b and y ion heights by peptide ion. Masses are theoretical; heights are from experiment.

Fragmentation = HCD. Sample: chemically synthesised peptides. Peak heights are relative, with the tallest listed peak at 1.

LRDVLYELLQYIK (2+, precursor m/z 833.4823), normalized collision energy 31
1. 147.113 [0.800] = y1
2. 260.197 [0.600] = y2
3. 270.192 [0.100] = b2
4. 385.219 [0.100] = b3
5. 423.260 [0.600] = y3
6. 445.243 [0.200] = b7++
7. 501.785 [0.500] = b8++
8. 551.319 [0.300] = y4
9. 558.327 [0.400] = b9++
10. 597.372 [0.200] = b5
11. 622.356 [0.300] = b10++
12. 664.403 [0.200] = y5
13. 703.888 [0.300] = b11++
14. 760.435 [0.200] = b6
15. 777.487 [0.100] = y6
16. 889.478 [0.700] = b7
17. 1002.562 [0.800] = b8
18. 1115.646 [0.700] = b9
19. 1243.704 [1.000] = b10
20. 1406.768 [0.600] = b11
21. 1519.852 [0.300] = b12

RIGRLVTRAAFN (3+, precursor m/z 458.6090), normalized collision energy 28
1. 133.061 [1.000] = y1
2. 242.161 [0.756] = b4++
3. 280.129 [0.171] = y2
4. 298.703 [0.049] = b5++
5. 348.237 [0.073] = b6++
6. 476.812 [0.049] = b8++
7. 552.817 [0.122] = y10++
8. 609.359 [0.342] = y11++
9. 621.383 [0.098] = b11++
10. 679.352 [0.146] = y6
11. 778.421 [0.122] = y7
12. 891.505 [0.171] = y8

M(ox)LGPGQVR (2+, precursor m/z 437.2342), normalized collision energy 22
1. 175.119 [0.040] = y1
2. 261.127 [0.460] = b2
3. 274.187 [0.080] = y2
4. 278.664 [0.020] = y5++
5. 307.174 [0.040] = y6++
6. 318.148 [0.150] = b3
7. 459.267 [0.020] = y4
8. 556.320 [0.460] = y5
9. 600.281 [0.010] = b6
10. 613.342 [1.000] = y6
11. 699.349 [0.010] = b7
12. 726.426 [0.080] = y7

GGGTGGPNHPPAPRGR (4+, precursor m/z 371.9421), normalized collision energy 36
1. 115.050 [0.140] = b2
2. 172.072 [0.030] = b3
3. 175.119 [0.030] = y1
4. 232.140 [0.030] = y2
5. 243.151 [0.040] = y4++
6. 250.817 [0.060] = y7+++
7. 278.669 [0.030] = y5++
8. 296.503 [0.040] = y8+++
9. 327.196 [0.490] = y6++
10. 366.869 [0.040] = y10+++
11. 375.722 [1.000] = y7++
12. 385.876 [0.030] = y11+++
13. 404.883 [0.030] = y12+++
14. 444.252 [0.080] = y8++
15. 485.294 [0.040] = y4
16. 501.273 [0.050] = y9++
17. 549.799 [0.030] = y10++
18. 556.331 [0.030] = y5
19. 578.310 [0.050] = y11++
20. 606.821 [0.030] = y12++
21. 653.384 [0.190] = y6
22. 750.437 [0.110] = y7